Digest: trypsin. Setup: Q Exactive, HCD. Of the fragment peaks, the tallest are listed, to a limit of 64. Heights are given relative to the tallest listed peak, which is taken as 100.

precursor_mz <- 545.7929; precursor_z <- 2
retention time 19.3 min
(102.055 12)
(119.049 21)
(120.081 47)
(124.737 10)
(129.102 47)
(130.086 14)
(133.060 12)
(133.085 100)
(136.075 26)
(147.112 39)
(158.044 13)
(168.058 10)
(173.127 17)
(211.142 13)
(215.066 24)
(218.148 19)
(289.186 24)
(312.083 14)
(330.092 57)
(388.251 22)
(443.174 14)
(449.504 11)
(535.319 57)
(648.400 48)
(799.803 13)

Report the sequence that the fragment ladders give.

Precursor m/z = 545.7929, charge = 2+, neutral mass = 1089.571 Da.

Take water plus a proton (19.018) as the start and read the y series from the C-terminus:
y1 147.112: +128.094 = K
y2 218.148: +71.036 = A
y3 289.186: +71.038 = A
y4 388.251: +99.065 = V
y5 535.319: +147.068 = F
y6 648.400: +113.081 = L/I
MH+ - last y ion: 442.18 = an unassigned stretch

b ladder from the N-terminus, baseline proton = 1.007:
b1 158.044: +157.037 = E with the terminal +27.99
b2 215.066: +57.022 = G
b3 330.092: +115.026 = D
b4 443.174: +113.082 = L/I

The sequence assigned to this spectrum is [Formyl]-EGDLLFVAAK, and its computed mass is 1089.571 Da. The mass differences alone cannot distinguish L from I.

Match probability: 90%
Fragment annotation: y(1) 147.112, y(2) 218.148, y(3) 289.186, y(4) 388.251, y(5) 535.319, y(6) 648.400, b(1) 158.044, b(2) 215.066, b(3) 330.092, b(4) 443.174, y(1)-H2O 129.102, y(1)-NH3 130.086, b(3)-H2O 312.083, E immonium 102.055, F immonium 120.081